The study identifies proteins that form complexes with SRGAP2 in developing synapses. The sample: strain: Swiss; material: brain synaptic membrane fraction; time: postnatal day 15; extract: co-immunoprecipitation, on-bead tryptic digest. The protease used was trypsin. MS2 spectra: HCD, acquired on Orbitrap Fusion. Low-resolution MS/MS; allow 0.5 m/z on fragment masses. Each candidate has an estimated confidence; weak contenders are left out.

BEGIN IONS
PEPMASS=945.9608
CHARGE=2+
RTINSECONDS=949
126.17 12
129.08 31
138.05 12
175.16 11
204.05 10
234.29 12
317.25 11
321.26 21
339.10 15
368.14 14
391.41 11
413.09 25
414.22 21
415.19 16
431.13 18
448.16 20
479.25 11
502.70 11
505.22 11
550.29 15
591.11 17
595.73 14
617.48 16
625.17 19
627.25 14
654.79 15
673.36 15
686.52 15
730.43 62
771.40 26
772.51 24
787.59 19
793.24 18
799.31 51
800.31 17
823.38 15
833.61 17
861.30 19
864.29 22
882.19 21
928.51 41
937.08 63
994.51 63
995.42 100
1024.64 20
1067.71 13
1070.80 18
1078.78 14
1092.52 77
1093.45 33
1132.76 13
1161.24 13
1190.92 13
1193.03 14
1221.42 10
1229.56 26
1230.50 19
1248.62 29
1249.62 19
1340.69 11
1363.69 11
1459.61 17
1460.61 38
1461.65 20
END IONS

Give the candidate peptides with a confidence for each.
GIGLSAYHPTTENAGTSSK 99%

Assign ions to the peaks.
129.08 → y1-H2O
321.26 → y3
479.25 → y5
550.29 → y6
771.40 → a8
793.24 → y8
799.31 → b8
800.31 → b8 isotope
937.08 → precursor-H2O++
995.42 → y10
1092.52 → y11
1093.45 → y11 isotope
1229.56 → y12
1230.50 → y12 isotope

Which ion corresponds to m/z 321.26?
m/z 321.26 represents y3, namely the last 3 residues (SSK), charge 1+.

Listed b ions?
b8.

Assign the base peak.
It is y10 at m/z 995.42: the last 10 residues (TTENAGTSSK), charge 1+.